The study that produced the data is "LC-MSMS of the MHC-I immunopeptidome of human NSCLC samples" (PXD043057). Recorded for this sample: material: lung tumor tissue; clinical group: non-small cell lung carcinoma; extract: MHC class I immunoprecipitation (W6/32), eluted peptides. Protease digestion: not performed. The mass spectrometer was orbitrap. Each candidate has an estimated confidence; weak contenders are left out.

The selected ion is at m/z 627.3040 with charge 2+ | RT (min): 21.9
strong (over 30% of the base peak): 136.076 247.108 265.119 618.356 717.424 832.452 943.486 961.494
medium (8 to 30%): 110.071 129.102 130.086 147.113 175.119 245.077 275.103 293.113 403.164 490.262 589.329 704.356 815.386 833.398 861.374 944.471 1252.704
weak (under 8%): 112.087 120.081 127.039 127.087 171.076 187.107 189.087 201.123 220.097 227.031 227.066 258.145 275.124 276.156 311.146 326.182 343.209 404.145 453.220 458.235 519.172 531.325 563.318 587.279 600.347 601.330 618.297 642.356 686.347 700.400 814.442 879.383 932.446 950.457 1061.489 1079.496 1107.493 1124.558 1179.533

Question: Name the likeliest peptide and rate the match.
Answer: EYEDVSRVEK, probability 0.99

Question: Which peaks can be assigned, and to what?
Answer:
147.113	y1
276.156	y2
531.325	y4
618.356	y5
717.424	y6
832.452	y7
961.494	y8
1124.558	y9
293.113	b2
879.383	b7
1107.493	b9
129.102	y1-H2O
130.086	y1-NH3
258.145	y2-H2O
600.347	y5-H2O
601.330	y5-NH3
700.400	y6-NH3
814.442	y7-H2O
943.486	y8-H2O
944.471	y8-NH3
275.103	b2-H2O
404.145	b3-H2O
519.172	b4-H2O
861.374	b7-H2O
265.119	a2
1079.496	a9
618.297	precursor-H2O^2+
187.107	VS internal
227.066	ED-H2O internal
245.077	ED internal
343.209	VSR internal
458.235	DVSR internal
112.087	imm R-NH3
136.076	imm Y

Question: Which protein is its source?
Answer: Tubulin-folding cofactor B (TBCB, Q99426), residues 97 to 106.